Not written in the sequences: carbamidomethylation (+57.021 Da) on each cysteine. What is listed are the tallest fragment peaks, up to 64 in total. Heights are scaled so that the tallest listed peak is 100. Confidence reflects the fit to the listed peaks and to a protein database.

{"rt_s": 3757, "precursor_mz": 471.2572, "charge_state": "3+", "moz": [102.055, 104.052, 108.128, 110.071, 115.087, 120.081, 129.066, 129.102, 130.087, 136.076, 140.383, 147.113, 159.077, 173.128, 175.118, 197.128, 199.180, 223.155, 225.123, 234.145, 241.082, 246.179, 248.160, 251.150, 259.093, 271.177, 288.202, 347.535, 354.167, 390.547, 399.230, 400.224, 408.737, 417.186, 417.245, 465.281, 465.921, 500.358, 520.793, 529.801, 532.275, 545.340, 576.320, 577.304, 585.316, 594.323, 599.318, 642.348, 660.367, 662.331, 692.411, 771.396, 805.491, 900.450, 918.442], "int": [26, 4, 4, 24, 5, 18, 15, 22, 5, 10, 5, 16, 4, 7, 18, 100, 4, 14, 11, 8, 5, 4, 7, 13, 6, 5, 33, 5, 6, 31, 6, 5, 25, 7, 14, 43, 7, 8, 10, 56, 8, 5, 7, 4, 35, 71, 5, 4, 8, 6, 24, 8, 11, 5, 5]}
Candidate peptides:
* (-17.03)-QIEEIRKDELR, 0.99
Formula: C60H102N18O21 | Theoretical neutral mass: 1410.7467 Da | Mass error: +2.2 ppm | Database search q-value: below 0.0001 | Protein: Electron carrier protein (BATR1942_02915, A0ABN3Z7X8) | Protein's organism: Bacillus atrophaeus | Neutral mass: 1410.750 Da | Stretches of unproven order: Q1-I2
Fragment assignments: y1 at 175.118 | y2 at 288.202 | y3 at 417.245 | y4 at 532.275 | y5 at 660.367 | y6(2+) at 408.737 | y7(2+) at 465.281 | y8(2+) at 529.801 | y9(2+) at 594.323 | b2 at 225.123 | b3 at 354.167 | y2-NH3 at 271.177 | y3-H2O at 399.230 | y8-H2O(2+) at 520.793 | y9-H2O(2+) at 585.316 | a2 at 197.128 | EE-H2O internal at 241.082 | EE internal at 259.093 | imm. E at 102.055

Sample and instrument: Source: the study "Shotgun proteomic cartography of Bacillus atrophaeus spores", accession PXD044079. Material from Bacillus atrophaeus ATCC 9372 was analysed. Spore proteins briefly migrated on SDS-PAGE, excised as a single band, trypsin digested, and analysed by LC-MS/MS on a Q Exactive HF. Sample details: strain: ATCC 9372; material: spores; extract: SDS-PAGE single band, trypsin digest. Enzymatic digestion was performed using trypsin. MS instrument: Q Exactive HF.